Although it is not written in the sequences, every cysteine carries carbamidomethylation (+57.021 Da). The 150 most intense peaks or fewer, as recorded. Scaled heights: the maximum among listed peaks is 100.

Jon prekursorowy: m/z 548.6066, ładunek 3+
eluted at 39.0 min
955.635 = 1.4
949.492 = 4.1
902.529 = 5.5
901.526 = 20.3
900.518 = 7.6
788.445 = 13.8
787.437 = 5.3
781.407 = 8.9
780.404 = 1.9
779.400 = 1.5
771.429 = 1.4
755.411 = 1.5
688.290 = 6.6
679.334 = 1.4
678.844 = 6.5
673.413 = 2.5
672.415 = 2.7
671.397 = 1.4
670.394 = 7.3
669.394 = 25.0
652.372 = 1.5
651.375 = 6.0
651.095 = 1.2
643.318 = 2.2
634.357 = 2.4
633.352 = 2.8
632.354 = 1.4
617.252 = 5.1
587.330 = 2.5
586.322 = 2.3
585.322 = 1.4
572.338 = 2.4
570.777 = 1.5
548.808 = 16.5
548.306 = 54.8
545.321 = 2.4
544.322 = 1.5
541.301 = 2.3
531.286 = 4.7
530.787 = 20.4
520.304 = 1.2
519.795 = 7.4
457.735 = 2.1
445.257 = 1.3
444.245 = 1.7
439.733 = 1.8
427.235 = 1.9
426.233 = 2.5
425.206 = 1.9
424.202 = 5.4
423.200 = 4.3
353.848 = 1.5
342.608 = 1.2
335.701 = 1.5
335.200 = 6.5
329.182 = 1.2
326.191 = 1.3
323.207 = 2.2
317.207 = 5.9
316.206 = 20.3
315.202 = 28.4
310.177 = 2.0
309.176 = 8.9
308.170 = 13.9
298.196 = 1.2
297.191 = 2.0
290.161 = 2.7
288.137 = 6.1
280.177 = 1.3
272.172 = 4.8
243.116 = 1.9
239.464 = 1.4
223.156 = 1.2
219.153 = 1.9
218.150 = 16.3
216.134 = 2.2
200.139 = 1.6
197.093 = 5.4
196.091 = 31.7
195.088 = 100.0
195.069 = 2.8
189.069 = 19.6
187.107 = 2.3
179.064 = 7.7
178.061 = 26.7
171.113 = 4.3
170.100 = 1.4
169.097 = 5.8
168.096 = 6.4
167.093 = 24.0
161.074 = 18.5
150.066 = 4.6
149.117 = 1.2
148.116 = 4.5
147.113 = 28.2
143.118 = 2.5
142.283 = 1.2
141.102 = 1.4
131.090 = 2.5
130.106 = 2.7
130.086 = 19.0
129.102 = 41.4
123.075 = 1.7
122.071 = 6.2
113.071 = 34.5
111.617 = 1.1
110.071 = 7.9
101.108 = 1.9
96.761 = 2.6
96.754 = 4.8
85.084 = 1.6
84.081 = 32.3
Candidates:
  GMVAGDSKNDPPKEAK [90%]
Modified residues: none
Molecular formula: C68H114N20O25S
Monoisotopic mass: 1642.7985 Da
Explained intensity: 29%
Backbone bonds with an ion: 7 of 15
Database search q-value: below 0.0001
Neutral mass: 1642.798 Da
Residues the ladder does not order: G1-M2, G5-D10, P12-E14
Fragment ions:
ion	m/z
imm K-NH3	84.08
imm K-NH3 iso1	85.08
imm K	101.11
y1-H2O	129.10
y1-NH3	130.09
y1-H2O iso1	130.11
y1-NH3 iso1	131.09
y1	147.11
y1 iso1	148.12
a2	161.07
b2	189.07
y2-H2O	200.14
y2	218.15
y2 iso1	219.15
b3	288.14
int PPK	323.21
y6-H2O++	326.19
y3-H2O	329.18
y6++	335.20
y6++ iso1	335.70
int PKEA	426.23
y5	572.34
y12++	643.32
y6	669.39
y6 iso1	670.39
y6 iso2	671.40
y13++	678.84
Likely interfering peptide: GHLDKVEPAK/2 at m/z 547.30, with b2 195.09, b3 308.17, y3 315.20, b4 423.20, y4 444.25, b7 779.40

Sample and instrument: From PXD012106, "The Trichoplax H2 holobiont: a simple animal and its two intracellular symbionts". Biological source: Trichoplax sp. H2. Enzyme: trypsin. For these measurements the instrument was Q Exactive and fragmentation was done by HCD.